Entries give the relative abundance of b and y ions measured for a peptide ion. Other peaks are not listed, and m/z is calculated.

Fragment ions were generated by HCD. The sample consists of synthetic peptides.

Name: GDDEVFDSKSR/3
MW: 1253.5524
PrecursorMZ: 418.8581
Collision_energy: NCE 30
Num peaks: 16
173.056 40 b_2
175.119 24 y_1
239.143 37 y_4++
262.151 20 y_2
288.083 10 b_3
296.656 17 y_5++
370.190 81 y_6++
390.246 7 y_3
417.125 2 b_4
419.725 43 y_7++
477.278 57 y_4
484.246 14 y_8++
541.759 20 y_9++
592.305 76 y_5
739.373 100 y_6
838.442 21 y_7

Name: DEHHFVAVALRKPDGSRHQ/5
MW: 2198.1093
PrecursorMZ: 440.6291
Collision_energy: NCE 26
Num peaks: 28
147.076 53 y_1
245.077 12 b_2
260.101 15 b_4++
284.135 11 y_2
292.649 53 y_5++
333.635 14 b_5++
382.136 14 b_3
383.169 18 b_6++
398.688 5 y_7++
418.688 14 b_7++
422.234 15 y_11+++
455.257 41 y_12+++
468.222 6 b_8++
478.936 100 y_13+++
511.958 30 y_14+++
519.195 32 b_4
539.283 27 b_14+++
560.981 6 y_15+++
584.290 12 y_5
597.329 8 y_10++
606.668 12 y_16+++
632.847 53 y_11++
639.334 8 b_17+++
666.263 18 b_5
682.381 21 y_12++
717.900 21 y_13++
765.331 5 b_6
836.369 5 b_7

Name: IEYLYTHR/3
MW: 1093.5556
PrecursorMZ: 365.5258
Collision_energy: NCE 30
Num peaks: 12
175.119 27 y_1
207.116 3 y_3++
243.134 12 b_2
288.648 6 y_4++
312.178 19 y_2
345.190 5 y_5++
406.197 7 b_3
413.226 57 y_3
426.722 3 y_6++
576.289 100 y_4
689.373 56 y_5
852.436 5 y_6

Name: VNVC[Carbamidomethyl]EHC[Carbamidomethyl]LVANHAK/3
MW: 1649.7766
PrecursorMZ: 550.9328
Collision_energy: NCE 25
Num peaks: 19
147.113 2 y_1
214.119 31 b_2
218.150 3 y_2
313.187 5 b_3
355.209 2 y_3
456.740 3 y_8++
469.252 3 y_4
506.721 2 b_8++
525.269 7 y_9++
540.289 13 y_5
589.790 8 y_10++
639.357 11 y_6
669.806 56 y_11++
719.340 100 y_12++
752.441 3 y_7
776.361 82 y_13++
912.472 5 y_8
1012.434 2 b_8
1049.531 2 y_9

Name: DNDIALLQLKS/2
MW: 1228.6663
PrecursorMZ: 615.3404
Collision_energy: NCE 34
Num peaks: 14
106.050 1 y_1
230.077 39 b_2
234.145 22 y_2
345.104 100 b_3
347.229 14 y_3
458.188 9 b_4
475.287 14 y_4
529.225 9 b_5
588.372 18 y_5
642.309 4 b_6
701.456 15 y_6
772.493 42 y_7
885.577 7 y_8
1000.604 6 y_9

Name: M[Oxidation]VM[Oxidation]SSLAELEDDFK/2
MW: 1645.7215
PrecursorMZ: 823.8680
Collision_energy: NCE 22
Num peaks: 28
147.113 12 y_1
247.111 60 b_2
294.181 23 y_2
394.146 59 b_3
409.208 12 y_3
481.179 21 b_4
524.235 35 y_4
568.211 17 b_5
627.298 1 y_11++
653.278 47 y_5
681.295 25 b_6
700.816 28 y_12++
750.350 2 y_13++
752.332 29 b_7
766.362 49 y_6
881.374 33 b_8
895.404 63 y_7
966.441 100 y_8
994.458 21 b_9
1079.526 47 y_9
1123.501 14 b_10
1166.558 28 y_10
1238.528 5 b_11
1253.590 61 y_11
1353.555 7 b_12
1400.625 58 y_12
1499.693 1 y_13
1500.623 5 b_13